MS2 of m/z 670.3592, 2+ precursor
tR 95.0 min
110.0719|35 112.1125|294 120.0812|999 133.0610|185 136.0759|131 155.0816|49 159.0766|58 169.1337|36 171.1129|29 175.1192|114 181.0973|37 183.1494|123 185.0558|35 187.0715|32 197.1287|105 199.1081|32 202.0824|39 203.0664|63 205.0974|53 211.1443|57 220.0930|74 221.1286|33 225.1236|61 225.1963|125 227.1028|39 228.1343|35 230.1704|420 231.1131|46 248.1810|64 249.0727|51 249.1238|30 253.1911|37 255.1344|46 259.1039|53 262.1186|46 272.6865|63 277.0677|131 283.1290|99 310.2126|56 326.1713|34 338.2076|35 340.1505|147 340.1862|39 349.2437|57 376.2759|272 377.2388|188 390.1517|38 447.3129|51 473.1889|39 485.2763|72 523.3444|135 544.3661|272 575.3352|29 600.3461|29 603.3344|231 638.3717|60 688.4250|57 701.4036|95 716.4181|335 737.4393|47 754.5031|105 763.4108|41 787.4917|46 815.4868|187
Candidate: (tmt)-FPELVFTGSN
How sure: 99%
Runners-up: nothing close
Modifications: a TMT 6/10/11-plex tag on the N-terminus
Formula: C60[13C]4H95N12[15N]O18
Calculated mass: 1338.7023 Da
Explained intensity: 45%
Bonds covered: 6 of 9
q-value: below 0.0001
From protein: Probable small ribosomal subunit protein cS23 (mut3G, O05161)
Protein's organism: Synechococcus elongatus
Residues the ladder does not order: P2-E3, F6-G8
Identified fragments:
imm. F 120.0812
cleaved tag 230.1704
b4 716.4181
b3 603.3344
b1 377.2388
b5 815.4868
y1 133.0610
y2 220.0930
y2-17 203.0664
a4 688.4250
a1 349.2437
y3-18 259.1039
a5 787.4917
y2-18 202.0824
PEL internal 340.1862
a3 575.3352

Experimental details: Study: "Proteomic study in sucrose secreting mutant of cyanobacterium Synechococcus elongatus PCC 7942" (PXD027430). Sample: Synechococcus elongatus PCC 7942 = FACHB-805. Recorded for this sample: strain: PCC 7942. The peptides result from digestion with trypsin. The data come from Q Exactive HF.